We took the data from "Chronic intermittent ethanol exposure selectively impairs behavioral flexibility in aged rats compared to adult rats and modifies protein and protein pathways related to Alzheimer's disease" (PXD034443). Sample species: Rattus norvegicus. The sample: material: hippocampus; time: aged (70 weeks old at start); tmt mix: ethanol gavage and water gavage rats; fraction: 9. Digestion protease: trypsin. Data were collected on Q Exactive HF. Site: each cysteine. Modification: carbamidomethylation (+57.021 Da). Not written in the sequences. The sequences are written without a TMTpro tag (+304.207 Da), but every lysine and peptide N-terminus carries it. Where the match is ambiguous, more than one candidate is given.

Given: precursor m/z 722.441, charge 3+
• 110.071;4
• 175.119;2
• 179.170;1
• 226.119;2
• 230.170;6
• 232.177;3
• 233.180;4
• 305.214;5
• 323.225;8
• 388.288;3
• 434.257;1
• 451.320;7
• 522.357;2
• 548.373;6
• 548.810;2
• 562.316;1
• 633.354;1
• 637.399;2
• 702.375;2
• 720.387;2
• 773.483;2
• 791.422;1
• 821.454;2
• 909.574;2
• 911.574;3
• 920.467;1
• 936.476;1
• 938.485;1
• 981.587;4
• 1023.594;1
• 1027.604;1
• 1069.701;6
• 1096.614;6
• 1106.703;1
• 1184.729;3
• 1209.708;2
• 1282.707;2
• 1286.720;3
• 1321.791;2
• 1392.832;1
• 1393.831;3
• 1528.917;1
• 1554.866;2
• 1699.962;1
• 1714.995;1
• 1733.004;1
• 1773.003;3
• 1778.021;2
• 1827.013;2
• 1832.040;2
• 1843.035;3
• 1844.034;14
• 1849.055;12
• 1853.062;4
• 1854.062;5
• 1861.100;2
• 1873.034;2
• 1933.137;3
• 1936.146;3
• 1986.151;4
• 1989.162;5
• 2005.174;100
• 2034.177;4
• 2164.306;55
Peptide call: EKDDKWK
Estimated confidence: 90%
Lower-ranked matches: none in contention
Explained intensity: 11%; Protein match: Small ArfGAP2 (Smap2, A0A8J8XM71); Taxon: Rattus norvegicus
Interpreted peaks: 451.320: y1 +K, 637.399: y2 +W, 1069.701: y3 +K, 1184.729: y4 +D, 434.257: b1 +E, 981.587: b3 +KD, 1096.614: b4 +D, 548.810: b4²⁺, 1528.917: b5 +K, 1714.995: b6 +W, 305.214: cleaved tag